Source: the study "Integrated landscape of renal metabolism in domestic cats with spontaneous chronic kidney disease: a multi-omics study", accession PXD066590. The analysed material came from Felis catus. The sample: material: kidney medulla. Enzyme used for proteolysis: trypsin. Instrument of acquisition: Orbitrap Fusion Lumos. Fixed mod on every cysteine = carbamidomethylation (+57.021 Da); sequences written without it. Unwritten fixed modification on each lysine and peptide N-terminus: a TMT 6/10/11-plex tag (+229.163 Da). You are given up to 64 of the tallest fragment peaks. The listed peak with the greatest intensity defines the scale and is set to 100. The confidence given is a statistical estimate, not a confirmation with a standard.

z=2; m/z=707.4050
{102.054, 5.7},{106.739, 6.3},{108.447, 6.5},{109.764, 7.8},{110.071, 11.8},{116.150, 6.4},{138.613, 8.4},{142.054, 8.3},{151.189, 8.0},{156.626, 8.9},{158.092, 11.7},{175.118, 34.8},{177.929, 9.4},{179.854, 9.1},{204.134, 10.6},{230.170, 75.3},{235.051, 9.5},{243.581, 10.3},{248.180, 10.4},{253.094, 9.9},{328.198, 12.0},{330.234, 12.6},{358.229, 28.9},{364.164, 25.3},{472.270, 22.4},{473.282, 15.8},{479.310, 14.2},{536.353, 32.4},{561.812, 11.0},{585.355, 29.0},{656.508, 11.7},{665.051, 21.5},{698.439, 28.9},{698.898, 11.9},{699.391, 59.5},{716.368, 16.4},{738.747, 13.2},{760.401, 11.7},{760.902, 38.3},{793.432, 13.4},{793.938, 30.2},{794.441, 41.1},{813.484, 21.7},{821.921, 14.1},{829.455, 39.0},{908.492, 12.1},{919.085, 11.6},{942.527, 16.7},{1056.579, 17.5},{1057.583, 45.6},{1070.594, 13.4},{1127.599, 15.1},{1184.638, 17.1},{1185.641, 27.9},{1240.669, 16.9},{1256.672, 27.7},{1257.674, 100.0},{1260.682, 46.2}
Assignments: [(175.12, "y1"), (473.28, "y4"), (716.37, "y6"), (829.46, "y7"), (942.53, "y8"), (1056.58, "y9"), (358.23, "b1"), (472.27, "b2"), (585.36, "b3"), (698.44, "b4"), (158.09, "y1-NH3"), (328.20, "y3-NH3"), (330.23, "a1"), (102.05, "imm E"), (230.17, "cleaved tag")]
Top hit: QNLLNEQGLR (very high, 99%)
Mods: only the fixed ones
Mass error: +1.1 ppm
Matched intensity: 30%
Organism: Felis catus
Order not shown by the fragments: N5-E6, Q7-L9